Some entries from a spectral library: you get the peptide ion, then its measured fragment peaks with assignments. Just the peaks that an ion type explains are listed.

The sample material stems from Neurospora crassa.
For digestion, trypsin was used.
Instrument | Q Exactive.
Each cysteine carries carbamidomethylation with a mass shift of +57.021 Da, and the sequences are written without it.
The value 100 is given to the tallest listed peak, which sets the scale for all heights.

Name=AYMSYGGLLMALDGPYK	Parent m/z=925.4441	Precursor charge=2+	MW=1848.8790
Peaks
104.053	29% [M immonium]
127.086	6% [internal GP-CO]
129.102	12% [y1-H2O]
136.076	84% [Y immonium]
147.113	11% [y1]
155.081	13% [internal GP]
207.113	90% [a2]
219.080	15% [internal MS]
228.134	8% [internal GGL]
235.107	79% [b2]
278.114	6% [internal YGG]
310.175	6% [y2]
318.145	8% [internal GPY]
364.132	14% [internal YMS-H2O]
366.148	10% [b3]
382.141	7% [internal YMS]
407.228	18% [y3]
435.169	12% [b4-H2O]
464.250	100% [y4]
579.276	33% [y5]
692.360	20% [y6]
763.397	23% [y7]
894.438	32% [y8]
1007.523	24% [y9]
1120.613	7% [y10]
1177.629	11% [y11]
1234.649	26% [y12]
1397.719	7% [y13]
1484.740	6% [y14]
Certainty: 99%

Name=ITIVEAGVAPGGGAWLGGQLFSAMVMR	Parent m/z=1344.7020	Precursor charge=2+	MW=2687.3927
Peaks
175.119	37% [y1]
197.128	39% [b2-H2O]
213.159	25% [internal IV]
215.139	61% [b2]
228.134	29% [internal AGV]
229.118	38% [internal VE]
300.155	37% [internal VEA]
306.159	31% [y2]
310.212	91% [b3-H2O]
314.207	34% [internal TIV]
340.161	28% [internal PGGGA]
357.177	30% [internal VEAG]
405.227	30% [y3]
427.290	24% [b4]
443.250	37% [internal TIVE]
536.267	28% [y4]
607.306	26% [y5]
666.383	40% [b7-H2O]
684.393	36% [b7]
694.335	50% [y6]
841.405	42% [y7]
954.488	29% [y8]
1139.567	25% [y10]
1196.591	92% [y11]
1309.672	32% [y12]
1834.907	100% [y18]
1905.943	28% [y19]
1906.953	41% [y19 13C]
Certainty: 99%

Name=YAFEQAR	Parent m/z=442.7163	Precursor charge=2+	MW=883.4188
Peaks
101.072	15% [Q immonium]
102.056	7% [E immonium]
112.087	5% [R-NH3 immonium]
120.081	31% [F immonium]
136.076	100% [Y immonium]
158.093	9% [y1-NH3]
175.119	30% [y1]
207.113	28% [a2]
235.108	6% [b2]
246.156	4% [y2]
354.182	4% [a3]
374.215	9% [y3]
503.258	10% [y4]
650.326	21% [y5]
721.365	13% [y6]
Certainty: 99%

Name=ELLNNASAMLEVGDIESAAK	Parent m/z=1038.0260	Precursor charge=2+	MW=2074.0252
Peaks
129.102	100% [y1-H2O]
147.113	52% [y1]
215.139	90% [a2]
218.150	31% [y2]
243.133	91% [b2]
300.128	28% [internal NNA]
341.219	31% [internal LLN]
376.220	65% [y4]
505.264	47% [y5]
567.278	28% [b5-NH3]
618.343	57% [y6]
637.328	44% [b6-H2O]
790.394	93% [y8]
889.467	54% [y9]
1018.505	52% [y10]
1131.588	44% [y11]
1262.629	37% [y12]
1420.694	38% [y14]
Certainty: 99%